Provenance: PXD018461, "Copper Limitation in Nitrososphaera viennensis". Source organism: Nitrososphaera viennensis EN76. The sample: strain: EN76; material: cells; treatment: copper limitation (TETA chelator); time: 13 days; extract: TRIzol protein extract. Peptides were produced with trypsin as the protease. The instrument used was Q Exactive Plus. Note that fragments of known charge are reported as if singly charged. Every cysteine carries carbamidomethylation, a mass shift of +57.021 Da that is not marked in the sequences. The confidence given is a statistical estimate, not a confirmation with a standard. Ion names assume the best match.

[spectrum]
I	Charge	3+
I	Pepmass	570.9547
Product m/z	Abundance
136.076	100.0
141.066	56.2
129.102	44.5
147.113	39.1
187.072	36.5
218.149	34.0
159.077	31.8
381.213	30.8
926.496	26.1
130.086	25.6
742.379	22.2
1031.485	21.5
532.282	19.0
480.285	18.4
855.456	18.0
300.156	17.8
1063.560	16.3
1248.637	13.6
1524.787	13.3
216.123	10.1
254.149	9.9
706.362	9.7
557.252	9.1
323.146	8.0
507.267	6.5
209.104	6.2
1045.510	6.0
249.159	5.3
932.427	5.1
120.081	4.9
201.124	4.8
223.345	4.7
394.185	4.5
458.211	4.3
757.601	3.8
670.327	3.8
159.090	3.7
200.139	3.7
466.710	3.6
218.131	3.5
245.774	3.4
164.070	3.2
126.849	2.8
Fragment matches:
- y1 +K, 147.11
- y2 +A, 218.15
- y3 +Y, 381.21
- y4 +V, 480.29
- y6 +FD, 742.38
- y7 +I, 855.46
- y8 +A, 926.50
- y9 +H, 1063.56
- y9^2, 532.28
- y11 +GQ, 1248.64
- y12^2 +Y, 706.36
- y13 +L, 1524.79
- b2 +AD, 187.07
- b3 +L, 300.16
- y1-H2O, 129.10
- y1-NH3, 130.09
- y2-H2O, 200.14
- y2-NH3, 201.12
- a2, 159.08
- int(HA), 209.10
- int(GQH), 323.15
- int(GQHA), 394.19
- Imm-F, 120.08
- Imm-Y, 136.08
Proposed peptides: {"ADLYGQHAIFDVYAK": "99%"}
Formula: C80H115N19O23
Monoisotopic mass: 1709.8413 Da
Precursor error: +0.6 ppm
Protein match: 50S ribosomal protein L3 (rpl3p, A0A060HGI5)
Location: 93-107
Taxon: Nitrososphaera viennensis